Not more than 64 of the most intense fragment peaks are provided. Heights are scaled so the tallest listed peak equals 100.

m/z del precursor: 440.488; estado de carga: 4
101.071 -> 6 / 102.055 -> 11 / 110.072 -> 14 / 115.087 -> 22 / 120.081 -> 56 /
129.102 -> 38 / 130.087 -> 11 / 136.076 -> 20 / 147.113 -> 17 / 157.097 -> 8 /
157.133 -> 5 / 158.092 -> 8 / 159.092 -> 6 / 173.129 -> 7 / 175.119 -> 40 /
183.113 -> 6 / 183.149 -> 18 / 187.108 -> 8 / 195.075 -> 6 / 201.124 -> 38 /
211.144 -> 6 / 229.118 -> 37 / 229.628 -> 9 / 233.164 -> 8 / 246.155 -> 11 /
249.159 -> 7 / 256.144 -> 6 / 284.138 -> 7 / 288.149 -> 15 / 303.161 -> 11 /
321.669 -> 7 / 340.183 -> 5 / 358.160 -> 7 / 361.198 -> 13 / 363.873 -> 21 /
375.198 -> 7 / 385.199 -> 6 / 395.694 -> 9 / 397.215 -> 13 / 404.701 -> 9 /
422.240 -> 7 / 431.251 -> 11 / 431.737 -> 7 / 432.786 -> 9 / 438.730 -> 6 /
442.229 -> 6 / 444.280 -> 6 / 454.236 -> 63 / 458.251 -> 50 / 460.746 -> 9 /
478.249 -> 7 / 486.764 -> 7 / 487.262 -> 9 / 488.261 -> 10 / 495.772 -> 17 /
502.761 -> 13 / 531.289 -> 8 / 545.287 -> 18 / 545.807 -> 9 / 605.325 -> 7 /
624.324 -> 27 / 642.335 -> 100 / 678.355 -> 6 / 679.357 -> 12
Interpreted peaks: y1 = 175.119 | y2 = 361.198 | y3 = 458.251 | y3^2 = 229.628 | y4 = 545.287 | y5 = 642.335 | y5^2 = 321.669 | b2 = 229.118 | b3 = 358.160 | b7^2 = 397.215 | b8^2 = 454.236 | b8^3 = 303.161 | b9^2 = 502.761 | y1-NH3 = 158.092 | y5-H2O = 624.324 | a2 = 201.124 | internal PL-CO = 183.149 | internal PL = 211.144 | internal PW-CO = 256.144 | internal PW = 284.138 | internal NPLP = 422.240 | immonium E = 102.055 | immonium H = 110.072 | immonium W = 159.092
Peptide call: VEELKGHNPLPSPWR 99%
Modifications: none; Theoretical neutral mass: 1757.9213 Da; Share of listed intensity explained: 54%; Protein's organism: Mus musculus

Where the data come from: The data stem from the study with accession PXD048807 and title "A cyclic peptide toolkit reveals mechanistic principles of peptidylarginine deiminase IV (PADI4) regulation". The sample analysed here came from Mus musculus. Recorded for this sample: strain: E14 mouse embryonic stem cells; material: cell lysate; genotype: stable expression of human PADI4; extract: cyclic peptide pull-down. The peptides come from proteins digested with trypsin. Peptides were fragmented with HCD and the spectra were recorded on Q Exactive.